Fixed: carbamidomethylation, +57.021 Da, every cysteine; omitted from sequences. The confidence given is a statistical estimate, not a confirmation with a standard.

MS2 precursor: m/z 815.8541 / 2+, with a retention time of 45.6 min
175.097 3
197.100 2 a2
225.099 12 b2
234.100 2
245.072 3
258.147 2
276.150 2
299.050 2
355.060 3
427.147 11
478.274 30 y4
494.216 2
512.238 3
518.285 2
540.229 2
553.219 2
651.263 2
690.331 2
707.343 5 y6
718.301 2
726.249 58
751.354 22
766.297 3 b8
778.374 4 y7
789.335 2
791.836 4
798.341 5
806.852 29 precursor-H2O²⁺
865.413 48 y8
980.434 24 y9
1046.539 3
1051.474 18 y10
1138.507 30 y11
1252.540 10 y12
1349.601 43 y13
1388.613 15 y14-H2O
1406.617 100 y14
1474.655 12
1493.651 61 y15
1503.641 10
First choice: HSGPNSADSANDGFVR
Confidence in the match: 0.99
Molecular formula: C66H99N23O26; Monoisotopic mass: 1629.7132 Da; Error: -12.0 ppm; Intensity explained: 73%; Cleavages seen: 11 of 15; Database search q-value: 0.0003; Source protein: Heterogeneous nuclear ribonucleoprotein F (HNRNPF, P52597); Protein's organism: Homo sapiens; Stretches of unproven order: N11-D12, G13-R16

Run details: Biological source: Homo sapiens. Sample details: material: skin tissue, formalin-fixed paraffin-embedded, laser-capture microdissected; clinical group: cutaneous squamous cell carcinoma tumor. Protease for the digest: trypsin. The spectra were recorded on LTQ Orbitrap.